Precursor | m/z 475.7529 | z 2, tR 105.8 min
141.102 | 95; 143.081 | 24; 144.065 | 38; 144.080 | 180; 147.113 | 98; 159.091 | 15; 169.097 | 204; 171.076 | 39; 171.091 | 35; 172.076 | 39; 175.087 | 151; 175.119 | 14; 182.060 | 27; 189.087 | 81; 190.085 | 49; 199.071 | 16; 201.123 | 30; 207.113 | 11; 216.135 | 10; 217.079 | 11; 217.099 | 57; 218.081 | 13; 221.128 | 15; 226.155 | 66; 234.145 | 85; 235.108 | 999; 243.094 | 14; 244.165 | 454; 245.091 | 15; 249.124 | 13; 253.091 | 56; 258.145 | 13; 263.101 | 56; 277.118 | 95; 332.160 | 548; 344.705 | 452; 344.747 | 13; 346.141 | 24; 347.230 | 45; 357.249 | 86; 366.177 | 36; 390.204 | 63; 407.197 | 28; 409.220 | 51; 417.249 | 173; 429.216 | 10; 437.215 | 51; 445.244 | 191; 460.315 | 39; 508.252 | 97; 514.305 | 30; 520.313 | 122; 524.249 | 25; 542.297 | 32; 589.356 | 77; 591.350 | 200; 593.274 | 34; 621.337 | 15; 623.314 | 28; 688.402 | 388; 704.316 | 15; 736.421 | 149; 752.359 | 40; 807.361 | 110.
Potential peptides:
  DFPAYLPK | 0.99
Calculated monoisotopic mass: 949.4909 Da
Error: +0.3 ppm
Neutral mass: 949.491 Da
Order not fixed by the main ion series: D1-F2
Marked peaks:
141.102 | 95 [int PA-28]; 143.081 | 24 [?]; 144.065 | 38 [?]; 144.080 | 180 [?]; 147.113 | 98 [y1]; 159.091 | 15 [?]; 169.097 | 204 [int PA]; 171.076 | 39 [?]; 171.091 | 35 [?]; 172.076 | 39 [?]; 175.087 | 151 [?]; 175.119 | 14 [?]; 182.060 | 27 [?]; 189.087 | 81 [?]; 190.085 | 49 [?]; 199.071 | 16 [?]; 201.123 | 30 [?]; 207.113 | 11 [?]; 216.135 | 10 [?]; 217.079 | 11 [?]; 217.099 | 57 [?]; 218.081 | 13 [?]; 221.128 | 15 [?]; 226.155 | 66 [y2-18]; 234.145 | 85 [?]; 235.108 | 999 [a2]; 243.094 | 14 [?]; 244.165 | 454 [y2]; 245.091 | 15 [b2-18]; 249.124 | 13 [?]; 253.091 | 56 [?]; 258.145 | 13 [?]; 263.101 | 56 [b2]; 277.118 | 95 [?]; 332.160 | 548 [a3]; 344.705 | 452 [y6^2+]; 344.747 | 13 [?]; 346.141 | 24 [?]; 347.230 | 45 [?]; 357.249 | 86 [y3]; 366.177 | 36 [?]; 390.204 | 63 [?]; 407.197 | 28 [?]; 409.220 | 51 [?]; 417.249 | 173 [?]; 429.216 | 10 [?]; 437.215 | 51 [?]; 445.244 | 191 [int PAYL]; 460.315 | 39 [?]; 508.252 | 97 [?]; 514.305 | 30 [?]; 520.313 | 122 [y4]; 524.249 | 25 [?]; 542.297 | 32 [int PAYLP]; 589.356 | 77 [?]; 591.350 | 200 [y5]; 593.274 | 34 [?]; 621.337 | 15 [?]; 623.314 | 28 [?]; 688.402 | 388 [y6]; 704.316 | 15 [?]; 736.421 | 149 [?]; 752.359 | 40 [?]; 807.361 | 110 [?].

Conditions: Sample conditions: organism: Bdellovibrio bacteriovorus; material: cells; extract: whole cell extract; method: Q Exactive, HCD, 120 min gradient. Proteolysis was carried out with trypsin. The technique used to fragment the peptides was HCD.